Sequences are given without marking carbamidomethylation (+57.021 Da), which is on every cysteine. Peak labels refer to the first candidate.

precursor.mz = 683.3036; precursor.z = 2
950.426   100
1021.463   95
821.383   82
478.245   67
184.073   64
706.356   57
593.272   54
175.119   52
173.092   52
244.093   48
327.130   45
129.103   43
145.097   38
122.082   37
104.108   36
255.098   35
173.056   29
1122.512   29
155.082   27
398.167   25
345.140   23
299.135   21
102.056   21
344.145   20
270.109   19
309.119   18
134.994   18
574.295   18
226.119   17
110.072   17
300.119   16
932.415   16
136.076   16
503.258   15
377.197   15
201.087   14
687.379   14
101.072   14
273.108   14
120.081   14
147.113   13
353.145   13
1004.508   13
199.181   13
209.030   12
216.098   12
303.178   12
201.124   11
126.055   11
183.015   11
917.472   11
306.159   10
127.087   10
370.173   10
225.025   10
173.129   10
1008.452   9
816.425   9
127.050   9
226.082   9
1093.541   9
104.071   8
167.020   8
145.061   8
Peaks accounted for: y1 (175.12) | y2 (306.16) | y3 (377.20) | y4 (478.25) | y5 (593.27) | y6 (706.36) | y7 (821.38) | y8 (950.43) | y9 (1021.46) | y10 (1122.51) | b2 (173.06) | b3 (244.09) | b4 (345.14) | y8-H2O (932.42) | b3-H2O (226.08) | b4-H2O (327.13) | b5-H2O (398.17) | a2 (145.06) | a3 (216.10) | int. AT-CO (145.10) | int. AT-H2O (155.08) | int. AT (173.09) | int. AE (201.09) | int. DID (344.15) | imm(E) (102.06)
Match: GDATAEDIDTAMR, confident
Modified residues: none
Molecular formula: C53H88N16O24S
Explained intensity: 59%
Bond coverage: 11 of 12
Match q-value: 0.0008
Observed mass: 1364.593 Da

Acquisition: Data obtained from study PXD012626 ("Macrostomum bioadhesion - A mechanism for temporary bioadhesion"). The sample was obtained from Macrostomum lignano. Sample details: strain: DV1. Protease: trypsin. Fragmentation: HCD; instrument: Q Exactive.